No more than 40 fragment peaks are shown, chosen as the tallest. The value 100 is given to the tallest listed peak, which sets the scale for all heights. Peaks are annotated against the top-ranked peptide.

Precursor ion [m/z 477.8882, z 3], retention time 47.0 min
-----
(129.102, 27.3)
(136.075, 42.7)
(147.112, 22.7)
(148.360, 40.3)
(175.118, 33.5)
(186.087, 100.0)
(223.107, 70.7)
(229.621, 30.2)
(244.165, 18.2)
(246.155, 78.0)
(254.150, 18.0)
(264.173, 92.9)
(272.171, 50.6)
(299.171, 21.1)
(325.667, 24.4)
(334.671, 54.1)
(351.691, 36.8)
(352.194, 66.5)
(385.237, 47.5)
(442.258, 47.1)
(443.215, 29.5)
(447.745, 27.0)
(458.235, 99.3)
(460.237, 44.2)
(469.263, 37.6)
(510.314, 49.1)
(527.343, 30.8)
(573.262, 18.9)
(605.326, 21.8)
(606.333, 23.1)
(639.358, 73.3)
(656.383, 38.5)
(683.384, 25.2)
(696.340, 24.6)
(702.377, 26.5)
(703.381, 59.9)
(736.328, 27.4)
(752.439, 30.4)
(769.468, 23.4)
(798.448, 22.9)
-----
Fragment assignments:
Y immonium	136.08
y1+	175.12
y4++	229.62
y2+	246.16
y4+	458.24
y5+	573.26
y6+	736.33
Top candidate: HKDESVYDPDAR
Estimated confidence: good, 90%
Modified residues: none
Molecular formula: C60H90N18O23
Monoisotopic mass: 1430.6426 Da
Mass error: +0.1 ppm
Bonds covered: 5 of 11
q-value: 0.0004
Precursor neutral mass: 1430.643 Da
Residues whose order the peaks leave open: H1-V6, P9-D10

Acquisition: Yeast (Saccharomyces cerevisiae) strains expressing HA-tagged Tom40 or a Tom40-18 variant were compared with a pdr5-deletion strain carrying the empty p426-ADH vector, four replicates each. The design likely probes proteins associated with the mitochondrial outer membrane translocase Tom40. Sample conditions: organism: Saccharomyces cerevisiae. Cleaved with trypsin. Spectra were acquired by HCD fragmentation.